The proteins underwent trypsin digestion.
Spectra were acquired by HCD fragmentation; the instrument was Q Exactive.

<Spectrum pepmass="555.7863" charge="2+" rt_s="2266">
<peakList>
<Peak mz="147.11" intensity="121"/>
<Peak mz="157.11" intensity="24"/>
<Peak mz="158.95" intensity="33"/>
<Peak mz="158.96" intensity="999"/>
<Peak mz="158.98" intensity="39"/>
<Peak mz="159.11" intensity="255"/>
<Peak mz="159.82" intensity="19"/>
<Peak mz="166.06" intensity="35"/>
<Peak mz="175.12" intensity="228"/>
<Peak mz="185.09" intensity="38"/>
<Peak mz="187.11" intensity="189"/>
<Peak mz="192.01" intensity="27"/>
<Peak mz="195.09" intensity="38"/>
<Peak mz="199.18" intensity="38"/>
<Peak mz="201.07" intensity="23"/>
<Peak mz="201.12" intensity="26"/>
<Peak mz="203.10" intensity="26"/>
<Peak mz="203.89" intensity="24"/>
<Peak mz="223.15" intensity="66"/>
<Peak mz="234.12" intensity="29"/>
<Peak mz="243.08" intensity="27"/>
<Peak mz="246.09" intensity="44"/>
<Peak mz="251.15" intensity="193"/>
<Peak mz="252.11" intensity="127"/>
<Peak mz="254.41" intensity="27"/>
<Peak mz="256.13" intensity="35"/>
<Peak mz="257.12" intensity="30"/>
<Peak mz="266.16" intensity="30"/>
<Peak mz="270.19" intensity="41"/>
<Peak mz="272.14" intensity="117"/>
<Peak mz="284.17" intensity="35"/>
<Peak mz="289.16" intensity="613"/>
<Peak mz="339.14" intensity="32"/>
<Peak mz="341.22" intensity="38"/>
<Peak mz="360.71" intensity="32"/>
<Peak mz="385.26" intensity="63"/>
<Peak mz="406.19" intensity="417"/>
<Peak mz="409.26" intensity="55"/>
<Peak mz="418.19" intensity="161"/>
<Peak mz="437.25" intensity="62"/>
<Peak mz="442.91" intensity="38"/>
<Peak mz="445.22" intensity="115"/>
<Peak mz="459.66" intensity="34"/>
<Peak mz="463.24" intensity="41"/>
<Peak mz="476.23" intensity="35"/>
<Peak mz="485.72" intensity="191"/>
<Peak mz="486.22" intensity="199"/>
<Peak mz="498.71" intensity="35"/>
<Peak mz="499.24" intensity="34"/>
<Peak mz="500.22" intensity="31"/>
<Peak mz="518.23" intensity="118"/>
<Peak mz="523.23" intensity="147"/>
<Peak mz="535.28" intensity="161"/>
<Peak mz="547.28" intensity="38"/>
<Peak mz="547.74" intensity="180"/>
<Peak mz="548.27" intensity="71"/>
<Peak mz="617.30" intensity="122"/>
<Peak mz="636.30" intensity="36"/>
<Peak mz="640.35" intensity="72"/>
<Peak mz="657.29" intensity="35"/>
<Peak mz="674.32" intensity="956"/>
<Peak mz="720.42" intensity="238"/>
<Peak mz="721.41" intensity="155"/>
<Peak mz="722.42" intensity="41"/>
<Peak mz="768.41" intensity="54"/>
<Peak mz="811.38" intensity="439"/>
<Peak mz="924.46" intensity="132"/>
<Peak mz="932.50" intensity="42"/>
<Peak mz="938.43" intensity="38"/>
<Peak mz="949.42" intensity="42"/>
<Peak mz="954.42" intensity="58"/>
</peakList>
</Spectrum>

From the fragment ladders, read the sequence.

Converting the precursor at m/z 555.7863 (2+) to neutral mass gives 1109.558 Da.

The y-ion series, read from the C-terminus, with a start of 19.018 (water plus a proton):
y1 175.12: +156.10 = R
y2 289.16: +114.04 = N
y4 518.23: +229.07 = a gap that may be D + N (this step gives no order)
y5 617.30: +99.07 = V
y6 674.32: +57.02 = G
y7 811.38: +137.06 = H
y8 924.46: +113.08 = L/I
From the final y ion to the full peptide (MH+): 186.11 = a gap that may be S + V (this step gives no order)

The b series goes from the N-terminus, and its starting value is a proton (1.007):
b2 187.11: +186.10 = a gap that may be S + V (this step gives no order)
b4 437.25: +250.14 = a gap that may be H + L/I (this step gives no order)

Combined: [186.10 Da]LHGV[229.07 Da]NR. These steps give only the mass of each gap. L stands for leucine or isoleucine, which have the same mass.

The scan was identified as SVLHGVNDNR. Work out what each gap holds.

Gap 186.10 -> SV (186.100)
Gap 229.07 -> ND (229.070)
Peptide mass: 1109.558 Da (calculated).

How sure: 99%
Fragment annotation: 157.11 y1-H2O; 159.11 a2; 175.12 y1; 187.11 b2; 195.09 internal HG; 223.15 internal LH-CO; 251.15 internal LH; 272.14 y2-NH3; 289.16 y2; 406.19 y7^2; 409.26 a4; 437.25 b4; 500.22 y4-H2O; 518.23 y4; 547.28 precursor-NH3^2; 617.30 y5; 657.29 y6-NH3; 674.32 y6; 811.38 y7; 924.46 y8